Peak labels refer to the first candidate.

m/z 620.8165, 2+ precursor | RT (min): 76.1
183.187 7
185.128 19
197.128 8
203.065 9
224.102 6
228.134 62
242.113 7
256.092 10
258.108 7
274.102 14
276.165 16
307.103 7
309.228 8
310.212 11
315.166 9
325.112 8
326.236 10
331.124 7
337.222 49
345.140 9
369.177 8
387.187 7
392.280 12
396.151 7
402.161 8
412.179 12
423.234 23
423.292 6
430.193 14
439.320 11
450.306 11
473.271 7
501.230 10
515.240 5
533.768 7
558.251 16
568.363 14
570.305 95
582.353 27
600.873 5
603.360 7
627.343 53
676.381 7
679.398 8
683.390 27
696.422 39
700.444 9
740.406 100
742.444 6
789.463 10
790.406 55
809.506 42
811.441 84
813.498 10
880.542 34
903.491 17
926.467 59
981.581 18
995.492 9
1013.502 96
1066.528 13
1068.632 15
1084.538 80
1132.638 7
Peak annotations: 203.065 = SD internal, 228.134 = b2, 256.092 = ASD-H2O internal, 274.102 = ASD internal, 276.165 = y2, 315.166 = b3, 331.124 = SDAG internal, 345.140 = ASDA internal, 412.179 = b4-H2O, 423.234 = y3, 430.193 = b4, 501.230 = b5, 533.768 = y10-H2O++, 558.251 = b6, 570.305 = y4, 683.390 = y5, 740.406 = y6, 811.441 = y7, 926.467 = y8, 995.492 = y9-H2O, 1013.502 = y9, 1066.528 = b10, 1084.538 = y10
Possible peptides:
1. (carb)-LASDAGIFFTR	99%
Mass error: -5.1 ppm
Intensity explained: 56%
Bond coverage: 10 of 10
Protein match: Endophilin-B2 (SH3GLB2, Q9NR46)
Location: 8-18
Order not fixed by the main ion series: none

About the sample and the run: The sample is from Homo sapiens. Digestion: trypsin. The experiment used HCD for fragmentation.